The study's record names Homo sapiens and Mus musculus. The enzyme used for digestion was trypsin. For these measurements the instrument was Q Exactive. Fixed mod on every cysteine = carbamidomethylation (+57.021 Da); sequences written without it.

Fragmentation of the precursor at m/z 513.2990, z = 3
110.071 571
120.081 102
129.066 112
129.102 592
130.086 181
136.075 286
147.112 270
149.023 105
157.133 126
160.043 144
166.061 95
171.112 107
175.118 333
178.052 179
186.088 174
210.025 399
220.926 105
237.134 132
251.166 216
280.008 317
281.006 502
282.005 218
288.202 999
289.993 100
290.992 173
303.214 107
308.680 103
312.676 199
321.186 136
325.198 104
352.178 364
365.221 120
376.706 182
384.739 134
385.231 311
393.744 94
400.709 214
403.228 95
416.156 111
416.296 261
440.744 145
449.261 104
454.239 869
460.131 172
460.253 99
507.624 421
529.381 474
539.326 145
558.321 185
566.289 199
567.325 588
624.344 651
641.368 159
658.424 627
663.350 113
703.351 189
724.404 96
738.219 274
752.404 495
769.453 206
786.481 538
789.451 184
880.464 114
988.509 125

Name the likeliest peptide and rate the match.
{"RPAELGQQELLRK": "99%"}

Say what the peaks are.
- y1, 147.112
- y2, 303.214
- y3, 416.296
- y4, 529.381
- y5, 658.424
- y6, 786.481
- y6(2+), 393.744
- b3, 325.198
- b4, 454.239
- b5, 567.325
- b6, 624.344
- b6(2+), 312.676
- b7, 752.404
- b7(2+), 376.706
- b8, 880.464
- y1-H2O, 129.102
- y1-NH3, 130.086
- y6-NH3, 769.453
- y6-H2O(2+), 384.739
- y6-NH3(2+), 385.231
- y7-NH3(2+), 449.261
- b2-NH3, 237.134
- a5, 539.326
- a7, 724.404
- p-NH3(3+), 507.624
- int(LG), 171.112
- int(GQ), 186.088

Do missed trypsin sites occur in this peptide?
After R12; 1 in total.

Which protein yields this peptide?
Heparan sulfate glucosamine 3-O-sulfotransferase 1 (HS3ST1, O14792, Homo sapiens), residues 21 to 33.